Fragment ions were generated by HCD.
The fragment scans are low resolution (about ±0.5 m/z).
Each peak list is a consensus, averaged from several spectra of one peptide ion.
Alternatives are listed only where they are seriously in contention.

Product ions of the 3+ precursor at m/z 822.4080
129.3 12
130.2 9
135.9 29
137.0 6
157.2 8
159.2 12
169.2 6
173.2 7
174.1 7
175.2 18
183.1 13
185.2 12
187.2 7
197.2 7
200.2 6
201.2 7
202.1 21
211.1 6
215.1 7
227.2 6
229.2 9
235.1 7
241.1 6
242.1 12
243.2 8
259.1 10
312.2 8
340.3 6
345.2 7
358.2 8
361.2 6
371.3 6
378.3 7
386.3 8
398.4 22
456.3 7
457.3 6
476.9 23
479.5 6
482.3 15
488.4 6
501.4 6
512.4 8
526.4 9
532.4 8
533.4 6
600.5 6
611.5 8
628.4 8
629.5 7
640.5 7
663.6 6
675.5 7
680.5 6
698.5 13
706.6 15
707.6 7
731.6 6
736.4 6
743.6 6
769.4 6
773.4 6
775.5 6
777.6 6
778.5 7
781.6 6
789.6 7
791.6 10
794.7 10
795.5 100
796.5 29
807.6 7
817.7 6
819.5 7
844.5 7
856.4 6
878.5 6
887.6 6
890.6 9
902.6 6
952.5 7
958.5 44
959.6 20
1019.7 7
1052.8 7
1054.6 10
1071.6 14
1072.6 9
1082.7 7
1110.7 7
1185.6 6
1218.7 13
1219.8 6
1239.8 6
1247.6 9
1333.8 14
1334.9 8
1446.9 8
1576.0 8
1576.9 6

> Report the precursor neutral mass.
Neutral mass = 3 × (m/z − 1.00728) = 2464.202 Da.

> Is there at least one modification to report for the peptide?
No, there is none to report.

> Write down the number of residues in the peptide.
The peptide is 22 residues long.

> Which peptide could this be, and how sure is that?
  NSGFSAQVVELDFLYPSEGIHR, probability 99%

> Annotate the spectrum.
y1-H2O = 157.2, a2 = 174.1, y1 = 175.2, b2-NH3 = 185.2, b2 = 202.1, b3-H2O = 241.1, b3-NH3 = 242.1, b3 = 259.1, y2 = 312.2, a4 = 378.3, y7 2+ = 398.4, y4 = 482.3, y13 3+ = 526.4, y5 = 611.5, y6 = 698.5, b8-H2O = 773.4, b8 = 791.6, y7 = 795.5, y7 isotope = 796.5, y15 2+ = 887.6, b9 = 890.6, y8 = 958.5, y8 isotope = 959.6, y9-NH3 = 1054.6, y9 = 1071.6, y9 isotope = 1072.6, y10 = 1218.7, y10 isotope = 1219.8, b12 = 1247.6, y11 = 1333.8, y11 isotope = 1334.9, y12 = 1446.9, y13 = 1576.0, y13 isotope = 1576.9